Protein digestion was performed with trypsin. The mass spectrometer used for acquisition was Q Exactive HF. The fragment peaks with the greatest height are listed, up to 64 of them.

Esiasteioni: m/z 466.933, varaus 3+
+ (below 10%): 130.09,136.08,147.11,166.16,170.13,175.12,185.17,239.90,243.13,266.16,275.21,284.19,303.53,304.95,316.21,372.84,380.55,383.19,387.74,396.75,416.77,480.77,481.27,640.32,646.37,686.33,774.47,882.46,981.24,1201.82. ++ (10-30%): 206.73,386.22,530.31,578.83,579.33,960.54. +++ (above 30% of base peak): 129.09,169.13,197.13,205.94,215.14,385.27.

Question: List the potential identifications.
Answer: EIPVADKEELKK, probability 0.99

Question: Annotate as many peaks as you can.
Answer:
147.11,y1
275.21,y2
646.37,y5
774.47,y6
387.74,y6++
960.54,y8
480.77,y8++
530.31,y9++
578.83,y10++
386.22,y10+++
243.13,b2
882.46,b8
130.09,y1-NH3
215.14,a2
383.19,int(PVAD)
481.27,y8++ 13C
579.33,y10++ 13C